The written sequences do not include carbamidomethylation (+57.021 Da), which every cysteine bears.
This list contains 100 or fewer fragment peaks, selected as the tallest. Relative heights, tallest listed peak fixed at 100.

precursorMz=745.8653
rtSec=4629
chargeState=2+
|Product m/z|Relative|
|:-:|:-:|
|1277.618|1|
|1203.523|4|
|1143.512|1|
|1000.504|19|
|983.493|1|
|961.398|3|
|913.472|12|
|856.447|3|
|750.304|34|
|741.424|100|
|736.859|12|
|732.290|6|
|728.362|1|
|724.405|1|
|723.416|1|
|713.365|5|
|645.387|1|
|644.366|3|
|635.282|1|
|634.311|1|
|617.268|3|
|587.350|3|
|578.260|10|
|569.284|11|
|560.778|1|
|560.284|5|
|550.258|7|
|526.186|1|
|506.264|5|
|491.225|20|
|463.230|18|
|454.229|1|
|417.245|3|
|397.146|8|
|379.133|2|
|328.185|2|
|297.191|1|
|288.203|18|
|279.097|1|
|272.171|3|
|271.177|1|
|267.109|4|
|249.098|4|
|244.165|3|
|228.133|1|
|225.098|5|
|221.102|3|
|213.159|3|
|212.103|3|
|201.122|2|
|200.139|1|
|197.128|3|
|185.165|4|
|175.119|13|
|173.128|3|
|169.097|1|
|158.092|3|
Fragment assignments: y1 +R = 175.119, y2 +I = 288.203, y3 +E = 417.245, y5 +GI = 587.350, y6 +G = 644.366, y7 +P = 741.424, y8 +D = 856.447, y9 +G = 913.472, y10 +S = 1000.504, y11 2+ +H = 569.284, b4 = 491.225, b5 +S = 578.260, b6 +G = 635.282, b7 +D = 750.304, b10 +PGG = 961.398, b12 +IE = 1203.523, y1-NH3 = 158.092, y2-NH3 = 271.177, y7-H2O = 723.416, y11-H2O 2+ = 560.284, b6-H2O = 617.268, b7-H2O = 732.290, a2 = 197.128, a4 = 463.230, a5 = 550.258, precursor-H2O 2+ = 736.859, PGG internal = 212.103, HS internal = 225.098, GGI internal = 228.133, EH-H2O internal = 249.098, EH internal = 267.109, HSGD internal = 397.146, PGGIE internal = 454.229
Ranked matches: {"(-17.03)-QLEHSGDPGGIEIR": "99%"}
Chemical formula: C63H99N19O23; Monoisotopic mass: 1489.7161 Da; Precursor mass error: -0.0 ppm; Matched intensity: 87%; From protein: Bifunctional uridylyltransferase/uridylyl-removing enzyme (glnD, Q5LWE5); Residues: 695-708; Organism: Ruegeria pomeroyi; Measured neutral mass: 1489.716 Da; Residues whose order the peaks leave open: Q1-E3

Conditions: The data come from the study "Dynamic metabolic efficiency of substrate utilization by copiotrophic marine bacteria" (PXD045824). The study's record names Alteromonas macleodii and Ruegeria pomeroyi DSS-3. Enzymatic digestion was performed using trypsin. Instrument: Orbitrap Fusion.